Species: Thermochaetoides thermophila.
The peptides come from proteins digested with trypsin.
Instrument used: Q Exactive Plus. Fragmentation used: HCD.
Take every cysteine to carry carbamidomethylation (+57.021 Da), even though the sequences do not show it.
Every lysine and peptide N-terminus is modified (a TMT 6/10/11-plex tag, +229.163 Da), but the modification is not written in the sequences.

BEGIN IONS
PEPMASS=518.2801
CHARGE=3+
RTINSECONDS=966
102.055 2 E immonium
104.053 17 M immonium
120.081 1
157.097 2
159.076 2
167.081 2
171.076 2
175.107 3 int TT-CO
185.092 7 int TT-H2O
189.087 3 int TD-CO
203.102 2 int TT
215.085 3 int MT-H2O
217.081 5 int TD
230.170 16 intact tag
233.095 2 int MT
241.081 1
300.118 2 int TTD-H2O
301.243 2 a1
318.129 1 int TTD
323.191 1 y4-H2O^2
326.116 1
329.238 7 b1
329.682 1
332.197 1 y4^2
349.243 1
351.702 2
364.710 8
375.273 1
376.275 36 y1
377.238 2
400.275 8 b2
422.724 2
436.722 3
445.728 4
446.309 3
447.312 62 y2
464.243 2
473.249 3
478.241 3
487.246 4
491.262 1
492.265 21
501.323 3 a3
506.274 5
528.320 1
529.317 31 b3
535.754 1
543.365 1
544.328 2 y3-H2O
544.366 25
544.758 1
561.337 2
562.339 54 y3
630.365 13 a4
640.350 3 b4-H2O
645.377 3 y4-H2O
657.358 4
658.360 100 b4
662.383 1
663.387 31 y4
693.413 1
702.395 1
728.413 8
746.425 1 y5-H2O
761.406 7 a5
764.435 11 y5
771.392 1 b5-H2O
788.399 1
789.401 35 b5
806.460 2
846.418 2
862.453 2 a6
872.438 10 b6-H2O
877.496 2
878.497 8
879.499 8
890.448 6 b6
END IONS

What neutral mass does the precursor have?
1551.818 Da, which is the difference m/z − 1.00728 multiplied by 3.

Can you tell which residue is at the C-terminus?
It is lysine (K).

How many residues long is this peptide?
It contains 10 residues.

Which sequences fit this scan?
VAEEMTTDAK (firm)

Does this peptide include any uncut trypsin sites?
None present.

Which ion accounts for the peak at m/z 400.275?
That peak, m/z 400.275, is b2: the first 2 residues (VA), charge 1+.

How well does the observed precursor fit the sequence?
From the calculated m/z, 518.2813, an error of -2.3 ppm follows.

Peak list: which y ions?
y1, y2, y3, y4 and y5.